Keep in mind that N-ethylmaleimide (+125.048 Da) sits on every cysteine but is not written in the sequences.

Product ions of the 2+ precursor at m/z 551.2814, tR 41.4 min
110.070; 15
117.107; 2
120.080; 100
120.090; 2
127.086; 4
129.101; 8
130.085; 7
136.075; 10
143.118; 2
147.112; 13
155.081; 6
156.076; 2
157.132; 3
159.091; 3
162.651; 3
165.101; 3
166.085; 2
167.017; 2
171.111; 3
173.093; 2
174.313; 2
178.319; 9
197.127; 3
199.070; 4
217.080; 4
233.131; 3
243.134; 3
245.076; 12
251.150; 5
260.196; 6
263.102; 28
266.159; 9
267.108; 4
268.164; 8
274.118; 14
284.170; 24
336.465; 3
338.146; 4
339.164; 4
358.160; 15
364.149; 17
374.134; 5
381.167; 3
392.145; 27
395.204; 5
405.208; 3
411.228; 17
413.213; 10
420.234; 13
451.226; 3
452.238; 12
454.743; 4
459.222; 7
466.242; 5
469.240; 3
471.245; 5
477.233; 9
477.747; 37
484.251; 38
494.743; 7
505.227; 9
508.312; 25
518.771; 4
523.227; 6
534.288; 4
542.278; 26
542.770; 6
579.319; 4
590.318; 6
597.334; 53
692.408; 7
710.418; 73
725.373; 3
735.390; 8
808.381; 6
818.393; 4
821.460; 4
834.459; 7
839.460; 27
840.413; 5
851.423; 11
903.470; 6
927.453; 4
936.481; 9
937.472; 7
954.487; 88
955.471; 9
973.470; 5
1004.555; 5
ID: FDELLAEHK (near certain)
Mods: none | Intensity explained: 73% | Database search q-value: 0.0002 | Precursor neutral mass: 1100.548 Da
Identified fragments:
147.11  y1
284.17  y2
413.21  y3
484.25  y4
597.33  y5
710.42  y6
839.46  y7
420.23  y7++
954.49  y8
477.75  y8++
263.10  b2
392.15  b3
505.23  b4
818.39  b7
129.10  y1-H2O
130.09  y1-NH3
266.16  y2-H2O
395.20  y3-H2O
466.24  y4-H2O
579.32  y5-H2O
692.41  y6-H2O
411.23  y7-H2O++
936.48  y8-H2O
374.13  b3-H2O
364.15  a3
477.23  a4
542.28  precursor-H2O++
542.77  precursor-NH3++
217.08  int DE-CO
243.13  int EL
245.08  int DE
267.11  int EH
338.15  int AEH
358.16  int DEL
451.23  int LAEH
471.25  int DELL
110.07  Imm-H
120.08  Imm-F

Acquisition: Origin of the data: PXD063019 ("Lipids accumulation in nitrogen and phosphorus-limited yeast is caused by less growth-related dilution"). Species in the dataset: Yarrowia lipolytica and Rhodotorula toruloides. Sample details: strain: IFO0880; material: cells; method: label-free data-dependent acquisition, Orbitrap Fusion Lumos. Digestion protease: trypsin. Dissociation method: HCD.